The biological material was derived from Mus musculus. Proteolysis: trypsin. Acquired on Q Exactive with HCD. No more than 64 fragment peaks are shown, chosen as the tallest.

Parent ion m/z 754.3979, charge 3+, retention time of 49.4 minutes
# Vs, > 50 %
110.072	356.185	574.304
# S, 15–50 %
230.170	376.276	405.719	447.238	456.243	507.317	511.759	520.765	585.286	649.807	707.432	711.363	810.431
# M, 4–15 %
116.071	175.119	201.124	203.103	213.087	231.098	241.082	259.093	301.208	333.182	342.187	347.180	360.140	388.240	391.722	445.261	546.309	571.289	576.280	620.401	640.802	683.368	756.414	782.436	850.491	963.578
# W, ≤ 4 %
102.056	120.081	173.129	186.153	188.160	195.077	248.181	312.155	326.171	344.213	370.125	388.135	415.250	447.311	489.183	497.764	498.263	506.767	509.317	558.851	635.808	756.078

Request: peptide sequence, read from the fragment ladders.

From precursor m/z 754.3979 and charge 3+, the neutral mass comes to 2260.172 Da.

The y ions, taken from the C-terminus, build up from water plus a proton (19.018):
y1 376.276: +357.258 = K(+229.16)
y2 507.317: +131.041 = M
y3 620.401: +113.084 = L/I
y4 707.432: +87.031 = S
y5 850.491: +143.059 = E(+14.02)
y6 963.578: +113.087 = L/I
Final y -> MH+: 1297.60 = a gap, left open

Take a proton (1.007) as the start and read the b series from the N-terminus:
b1 301.208: +300.201 = A with the terminal +229.16
b2 388.240: +87.032 = S
b3 445.261: +57.021 = G
b4 574.304: +129.043 = E
b5 711.363: +137.059 = H
b6 810.431: +99.068 = V

Given the precursor mass, the b ion at 810.431 and the y ion at 963.578 break bonds that are 488.18 apart: a gap, left open

Together the steps give (tmt)-ASGEHV(488.18 Da)LE(me)SLMK(tmt), with each open stretch written as its mass. Read L as L or I.

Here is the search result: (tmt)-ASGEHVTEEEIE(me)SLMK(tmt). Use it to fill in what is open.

TEEE weighs 488.175, for the gap of 488.18.
Whole peptide: calculated 2260.166 Da, measured 2260.172.

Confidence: 0.90
Marked peaks: imm(E) 102.06, imm(H) 110.07, internal-VT-CO 173.13, internal-VT 201.12, internal-TE-CO 203.10, internal-TE-H2O 213.09, whole tag 230.17, internal-TE 231.10, internal-EE-H2O 241.08, internal-EE 259.09, b1 301.21, b5-H2O^2+ 347.18, b5^2+ 356.19, internal-TEE 360.14, internal-EEE-H2O 370.13, y1 376.28, internal-EEE 388.14, b2 388.24, b6^2+ 405.72, b3 445.26, b7-H2O^2+ 447.24, b7^2+ 456.24, internal-TEEE 489.18, y2 507.32, b8-H2O^2+ 511.76, b8^2+ 520.77, a4 546.31, b4 574.30, b9-H2O^2+ 576.28, b9^2+ 585.29, y3 620.40, b10-H2O^2+ 640.80, b10^2+ 649.81, a5 683.37, y4 707.43, b5 711.36, a6 782.44, b6 810.43, y5 850.49, y6 963.58